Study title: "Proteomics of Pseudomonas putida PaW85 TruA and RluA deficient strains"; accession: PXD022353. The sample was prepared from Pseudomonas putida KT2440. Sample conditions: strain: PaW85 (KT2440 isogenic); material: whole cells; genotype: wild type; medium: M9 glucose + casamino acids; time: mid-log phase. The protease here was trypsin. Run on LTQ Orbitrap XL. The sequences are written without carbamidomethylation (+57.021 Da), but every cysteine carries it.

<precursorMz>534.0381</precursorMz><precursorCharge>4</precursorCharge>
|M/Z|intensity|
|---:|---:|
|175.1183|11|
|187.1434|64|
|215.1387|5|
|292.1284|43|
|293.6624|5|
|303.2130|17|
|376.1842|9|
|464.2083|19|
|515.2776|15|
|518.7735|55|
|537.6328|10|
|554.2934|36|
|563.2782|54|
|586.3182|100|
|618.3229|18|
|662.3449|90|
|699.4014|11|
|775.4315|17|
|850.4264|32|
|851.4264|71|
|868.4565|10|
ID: KGDKAPAEAPAAQAQLPLGDGK
Confidence: 90%
Elemental formula: C92H153N27O31; Precursor error: +0.3 ppm; Bonds covered: 7 of 21; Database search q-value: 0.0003; From protein: SPOR domain-containing protein (PP_5077, Q88CV3); Residues: 284-305; Residues whose order the peaks leave open: K1-A9, P10-A11, A14-Q15, P17-L18, G19-K22
Peak identities: 586.3182: y6; 851.4264: b9-NH3; 518.7735: b11++; 554.2934: b12++; 618.3229: b13++; 699.4014: y7; 868.4565: b9; 376.1842: y4; 293.6624: y6++